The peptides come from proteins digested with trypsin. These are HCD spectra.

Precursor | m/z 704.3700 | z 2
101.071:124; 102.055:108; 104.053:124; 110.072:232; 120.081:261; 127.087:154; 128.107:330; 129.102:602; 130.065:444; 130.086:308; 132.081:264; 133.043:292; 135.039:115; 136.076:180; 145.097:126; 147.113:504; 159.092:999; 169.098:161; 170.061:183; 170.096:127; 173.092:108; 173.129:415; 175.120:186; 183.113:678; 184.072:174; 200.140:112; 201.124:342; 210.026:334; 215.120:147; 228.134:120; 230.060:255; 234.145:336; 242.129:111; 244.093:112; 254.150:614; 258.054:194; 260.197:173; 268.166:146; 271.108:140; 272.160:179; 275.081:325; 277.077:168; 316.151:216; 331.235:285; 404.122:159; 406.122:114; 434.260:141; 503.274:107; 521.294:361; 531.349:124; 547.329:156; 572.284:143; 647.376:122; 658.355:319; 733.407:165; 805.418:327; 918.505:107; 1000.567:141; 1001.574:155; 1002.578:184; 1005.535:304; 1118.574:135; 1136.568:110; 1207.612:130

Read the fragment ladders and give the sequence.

Charge 2+ and m/z 704.3700 put the neutral mass of the precursor at 1406.725 Da.

For the y series, read from the C-terminus and start from water plus a proton (19.018):
y1 147.113: +128.095 = K
y2 234.145: +87.032 = S
y4 434.260: +200.115 = a gap (could be L/I + S, or T + V, in either order)
y5 521.294: +87.034 = S
y6 658.355: +137.061 = H
y7 805.418: +147.063 = F
y8 918.505: +113.087 = L/I
y9 1005.535: +87.030 = S
y10 1136.568: +131.033 = M
y11 1207.612: +71.044 = A
From the last y ion to the intact peptide (MH+): 200.12 = a gap (could be L/I + S, or T + V, in either order)

For the b series, read from the N-terminus and start from a proton (1.007):
b2 201.124: +200.117 = a gap (could be L/I + S, or T + V, in either order)
b3 272.160: +71.036 = A

Putting the steps together: <gap 200.117>AMSLFHS<gap 200.115>SK. This is not a full sequence. I and L are not distinguished.

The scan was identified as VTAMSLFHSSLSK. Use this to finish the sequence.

Gap 200.117 -> VT (200.116)
Gap 200.115 -> SL (200.116)
Peptide mass: 1406.723 Da (calculated).

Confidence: very strong, 99%
Explained peaks: 104.053 = immonium M | 110.072 = immonium H | 120.081 = immonium F | 129.102 = y1-H2O | 130.086 = y1-NH3 | 145.097 = int. TA-CO | 147.113 = y1 | 173.092 = int. TA | 173.129 = a2 | 183.113 = b2-H2O | 201.124 = b2 | 234.145 = y2 | 254.150 = b3-H2O | 272.160 = b3 | 434.260 = y4 | 503.274 = y9++ | 521.294 = y5 | 658.355 = y6 | 805.418 = y7 | 918.505 = y8 | 1005.535 = y9 | 1118.574 = y10-H2O | 1136.568 = y10 | 1207.612 = y11